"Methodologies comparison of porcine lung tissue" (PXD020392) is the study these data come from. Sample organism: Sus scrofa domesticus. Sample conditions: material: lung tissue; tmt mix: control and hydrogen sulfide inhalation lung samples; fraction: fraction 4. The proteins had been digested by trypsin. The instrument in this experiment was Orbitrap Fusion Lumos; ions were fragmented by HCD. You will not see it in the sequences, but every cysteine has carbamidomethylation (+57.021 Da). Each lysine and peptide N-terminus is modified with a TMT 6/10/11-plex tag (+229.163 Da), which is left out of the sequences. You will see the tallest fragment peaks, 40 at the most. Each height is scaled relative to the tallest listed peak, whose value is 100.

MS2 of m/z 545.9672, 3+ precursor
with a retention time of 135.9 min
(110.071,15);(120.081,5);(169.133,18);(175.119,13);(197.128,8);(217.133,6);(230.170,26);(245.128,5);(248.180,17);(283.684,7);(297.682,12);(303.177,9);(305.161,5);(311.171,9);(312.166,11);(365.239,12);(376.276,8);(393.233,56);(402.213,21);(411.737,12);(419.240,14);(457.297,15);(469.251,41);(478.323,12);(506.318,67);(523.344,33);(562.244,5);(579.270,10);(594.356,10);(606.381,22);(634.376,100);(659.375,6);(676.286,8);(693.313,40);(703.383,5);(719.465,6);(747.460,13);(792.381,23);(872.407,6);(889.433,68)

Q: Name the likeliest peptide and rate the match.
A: YLQIPVNCPFR
Confidence: very strong

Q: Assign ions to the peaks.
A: 120.081 = immonium F; 169.133 = internal PV-CO; 175.119 = y1; 197.128 = internal PV; 217.133 = internal PF-CO; 230.170 = cleaved tag; 245.128 = internal PF; 305.161 = y2-NH3; 311.171 = internal PVN; 365.239 = a1; 393.233 = b1; 402.213 = y3-NH3; 419.240 = y3; 478.323 = a2; 506.318 = b2; 562.244 = y4-NH3; 579.270 = y4; 606.381 = a3; 634.376 = b3; 676.286 = y5-NH3; 693.313 = y5; 719.465 = a4; 747.460 = b4; 792.381 = y6; 872.407 = y7-NH3; 889.433 = y7

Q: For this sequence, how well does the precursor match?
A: Computed m/z 545.9675, giving -0.5 ppm error.